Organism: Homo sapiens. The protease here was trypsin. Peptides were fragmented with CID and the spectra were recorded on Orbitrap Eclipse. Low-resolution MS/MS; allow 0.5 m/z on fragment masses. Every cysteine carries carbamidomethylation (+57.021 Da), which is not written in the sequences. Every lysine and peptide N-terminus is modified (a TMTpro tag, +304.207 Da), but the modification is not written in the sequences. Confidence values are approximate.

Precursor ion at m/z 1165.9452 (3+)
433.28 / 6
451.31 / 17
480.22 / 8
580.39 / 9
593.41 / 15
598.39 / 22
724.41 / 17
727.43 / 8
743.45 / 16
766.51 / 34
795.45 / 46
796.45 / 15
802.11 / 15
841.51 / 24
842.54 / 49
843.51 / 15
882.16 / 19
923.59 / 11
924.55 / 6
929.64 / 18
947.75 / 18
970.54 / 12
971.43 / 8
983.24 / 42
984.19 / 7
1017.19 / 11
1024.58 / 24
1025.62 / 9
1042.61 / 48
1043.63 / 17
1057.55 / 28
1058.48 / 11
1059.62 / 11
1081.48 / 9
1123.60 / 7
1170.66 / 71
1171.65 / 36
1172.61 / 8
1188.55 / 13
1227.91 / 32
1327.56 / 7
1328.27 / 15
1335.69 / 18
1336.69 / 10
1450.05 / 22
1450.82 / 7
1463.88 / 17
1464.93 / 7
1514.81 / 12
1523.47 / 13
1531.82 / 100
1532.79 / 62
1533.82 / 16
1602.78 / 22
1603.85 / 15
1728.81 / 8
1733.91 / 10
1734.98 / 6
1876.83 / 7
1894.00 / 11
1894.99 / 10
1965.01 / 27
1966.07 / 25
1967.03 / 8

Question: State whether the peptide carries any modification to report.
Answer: The answer is no.

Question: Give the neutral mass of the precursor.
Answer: The m/z less the proton mass (1.00728), all multiplied by 3, is 3494.814 Da.

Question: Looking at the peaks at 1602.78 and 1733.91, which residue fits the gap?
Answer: The gap amounts to 131.13; the matching residue is methionine (M) at residue mass 131.04.

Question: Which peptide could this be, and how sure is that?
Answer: QFYVSIQPPVGELMAPVFMSENEFK (99%)

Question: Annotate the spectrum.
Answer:
451.31: y1
598.39: y2
727.43: y3
841.51: y4
970.54: y5
1057.55: y6
1188.55: y7
1335.69: y8
1531.82: y10
766.51: y10++
1602.78: y11
802.11: y11++
1733.91: y12
1017.19: y15++
1227.91: y19++
1327.56: y21++
580.39: b2
743.45: b3
842.54: b4
929.64: b5
1042.61: b6
1170.66: b7
1463.88: b10
882.16: b13++
1894.00: b14
947.75: b14++
1965.01: b15
983.24: b15++
1081.48: b17++
1024.58: b6-H2O
1450.05: b23++ or y23-H2O++
1523.47: b24++ or y24-H2O++
843.51: b4 M+1
971.43: y5 M+1
1043.63: b6 M+1
1058.48: y6 M+1
1171.65: b7 M+1
1336.69: y8 M+1
1464.93: b10 M+1
1532.79: y10 M+1
1603.85: y11 M+1
1734.98: y12 M+1
1894.99: b14 M+1
1966.07: b15 M+1

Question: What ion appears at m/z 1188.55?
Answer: m/z 1188.55 = y7; the last 7 residues (MSENEFK), charge 1+.

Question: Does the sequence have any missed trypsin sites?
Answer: Missed sites: 0.